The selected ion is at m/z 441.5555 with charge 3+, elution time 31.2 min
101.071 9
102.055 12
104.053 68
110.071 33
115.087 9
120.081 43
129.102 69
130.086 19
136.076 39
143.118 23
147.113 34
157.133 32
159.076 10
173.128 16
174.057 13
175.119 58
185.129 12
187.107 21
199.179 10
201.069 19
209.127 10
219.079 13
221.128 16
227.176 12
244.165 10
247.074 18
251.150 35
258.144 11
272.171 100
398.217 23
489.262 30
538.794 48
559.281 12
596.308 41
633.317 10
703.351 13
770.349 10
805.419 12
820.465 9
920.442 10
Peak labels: {"y_2": 272.171, "M immonium": 104.053, "y_1": 175.119, "y_9++": 538.794, "y_10++": 596.308, "Y immonium": 136.076, "y_8++": 489.262, "b_2": 247.074, "y_5-NH3": 703.351, "a_2": 219.079, "E immonium": 102.055, "VGT internal": 258.144, "GT internal": 159.076}
ID: MDVGTVYREPR
Estimated confidence: 99%
Chemical formula: C56H91N17O18S; Theoretical neutral mass: 1321.6449 Da; Precursor mass error: -0.2 ppm; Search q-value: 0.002; Taxon: Rattus norvegicus; Residues whose order the peaks leave open: G4-E9

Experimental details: This sample is of Rattus norvegicus origin. Sample conditions: material: cardiac mitochondria; treatment: ex vivo ischemia-reperfusion; medium: hyperglycemic Krebs-Henseleit buffer. Proteolytic enzyme: trypsin. Instrument for these spectra: Q Exactive HF.